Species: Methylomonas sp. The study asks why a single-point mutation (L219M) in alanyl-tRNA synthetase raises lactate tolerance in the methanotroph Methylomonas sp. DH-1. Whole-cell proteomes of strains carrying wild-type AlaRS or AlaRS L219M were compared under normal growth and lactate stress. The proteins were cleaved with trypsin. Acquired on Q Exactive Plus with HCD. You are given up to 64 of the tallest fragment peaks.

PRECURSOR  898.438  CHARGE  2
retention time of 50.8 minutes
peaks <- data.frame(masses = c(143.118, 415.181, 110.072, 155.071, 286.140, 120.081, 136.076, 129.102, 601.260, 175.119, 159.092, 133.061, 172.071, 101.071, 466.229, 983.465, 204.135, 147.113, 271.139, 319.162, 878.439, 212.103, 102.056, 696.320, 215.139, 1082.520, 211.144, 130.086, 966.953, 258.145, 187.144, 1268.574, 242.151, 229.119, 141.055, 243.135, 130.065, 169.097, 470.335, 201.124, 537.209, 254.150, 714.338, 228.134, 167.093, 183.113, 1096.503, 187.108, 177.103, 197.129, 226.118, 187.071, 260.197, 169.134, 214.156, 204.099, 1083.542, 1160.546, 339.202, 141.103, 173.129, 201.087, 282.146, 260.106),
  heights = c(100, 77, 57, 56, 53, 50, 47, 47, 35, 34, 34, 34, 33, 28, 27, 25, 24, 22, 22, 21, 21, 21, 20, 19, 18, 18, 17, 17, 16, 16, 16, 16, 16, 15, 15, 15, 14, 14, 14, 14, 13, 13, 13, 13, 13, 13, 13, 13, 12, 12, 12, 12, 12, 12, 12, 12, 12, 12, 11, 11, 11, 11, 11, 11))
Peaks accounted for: 143.118 a1, 415.181 b3, 286.140 b2, 120.081 F immonium, 129.102 y1-H2O, 601.260 b4, 159.092 W immonium, 466.229 y4, 983.465 y9, 204.135 y2, 147.113 y1, 319.162 y3, 102.056 E immonium, 696.320 y6, 215.139 int. LT, 1082.520 y10, 130.086 y1-NH3, 258.145 a2, 187.144 int. LT-CO, 201.124 int. SL, 714.338 b5, 183.113 int. SL-H2O, 187.108 y2-NH3, 197.129 int. LT-H2O, 173.129 int. SL-CO
Candidate: [Carbamidomethyl]-IDEWLVSSLTEFDGK [70%]; alternatively another sequence or form [30%]